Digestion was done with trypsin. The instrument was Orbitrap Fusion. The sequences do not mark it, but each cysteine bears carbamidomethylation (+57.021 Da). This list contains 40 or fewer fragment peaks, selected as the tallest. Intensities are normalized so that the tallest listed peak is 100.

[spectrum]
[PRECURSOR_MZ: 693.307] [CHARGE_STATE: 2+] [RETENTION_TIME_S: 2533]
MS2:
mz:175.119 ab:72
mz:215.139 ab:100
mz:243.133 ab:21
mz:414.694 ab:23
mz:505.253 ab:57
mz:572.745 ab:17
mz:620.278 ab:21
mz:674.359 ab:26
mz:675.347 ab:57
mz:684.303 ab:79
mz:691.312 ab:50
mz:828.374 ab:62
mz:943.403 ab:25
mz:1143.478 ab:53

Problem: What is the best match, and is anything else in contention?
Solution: EIAEDHADAMQR
Posterior probability: 99%

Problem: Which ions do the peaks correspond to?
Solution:
- y1, 175.119
- a2, 215.139
- b2, 243.133
- y7²⁺, 414.694
- y4, 505.253
- y5, 620.278
- precursor-H2O²⁺, 684.303
- y6, 691.312
- y7, 828.374
- y8, 943.403
- y10, 1143.478

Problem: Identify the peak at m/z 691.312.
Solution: It is y6 at m/z 691.312: the last 6 residues (ADAMQR), charge 1+.

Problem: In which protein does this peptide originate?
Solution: Orc1-like AAA ATPase domain-containing protein (SPOA0203, Q5LL26, Ruegeria pomeroyi), residues 797 to 808.

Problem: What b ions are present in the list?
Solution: b2.